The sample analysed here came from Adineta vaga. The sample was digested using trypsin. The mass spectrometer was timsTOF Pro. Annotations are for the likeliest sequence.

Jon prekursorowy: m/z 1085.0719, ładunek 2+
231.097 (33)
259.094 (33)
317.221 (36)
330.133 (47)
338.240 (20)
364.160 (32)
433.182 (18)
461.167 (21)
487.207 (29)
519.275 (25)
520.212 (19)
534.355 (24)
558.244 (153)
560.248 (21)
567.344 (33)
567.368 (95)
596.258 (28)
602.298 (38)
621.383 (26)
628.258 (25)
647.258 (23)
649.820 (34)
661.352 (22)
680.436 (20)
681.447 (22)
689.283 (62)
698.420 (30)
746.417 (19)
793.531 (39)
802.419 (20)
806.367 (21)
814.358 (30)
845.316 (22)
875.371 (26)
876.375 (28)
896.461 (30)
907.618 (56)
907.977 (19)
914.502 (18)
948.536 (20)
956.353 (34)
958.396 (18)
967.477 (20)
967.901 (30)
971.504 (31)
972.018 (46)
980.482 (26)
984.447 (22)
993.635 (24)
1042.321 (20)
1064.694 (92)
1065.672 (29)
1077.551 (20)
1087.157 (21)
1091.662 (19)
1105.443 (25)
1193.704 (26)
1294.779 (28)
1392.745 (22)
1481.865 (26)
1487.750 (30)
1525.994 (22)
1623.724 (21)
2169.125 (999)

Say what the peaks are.
317.221 -> y3 | 330.133 -> EEA internal | 487.207 -> b4 | 558.244 -> b5 | 567.368 -> y5 | 680.436 -> y6 | 689.283 -> b6 | 793.531 -> y7 | 875.371 -> b7 | 876.375 -> b7 iso1 | 958.396 -> b8-H2O | 993.635 -> y9 | 1064.694 -> y10 | 1105.443 -> b9 | 1193.704 -> y11 | 1294.779 -> y12 | 2169.125 -> p

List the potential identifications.
DIEEAMWTEASILLHILGK
Estimated confidence: 99%

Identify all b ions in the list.
b4, b5, b6, b7 and b9.

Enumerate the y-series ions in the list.
y3, y5, y6, y7, y9, y10, y11 and y12.

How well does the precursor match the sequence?
The m/z calculates to 1085.0666, so the error is +4.8 ppm.

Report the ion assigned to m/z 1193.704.
You are looking at y11 at m/z 1193.704, which corresponds to the last 11 residues (EASILLHILGK), charge 1+.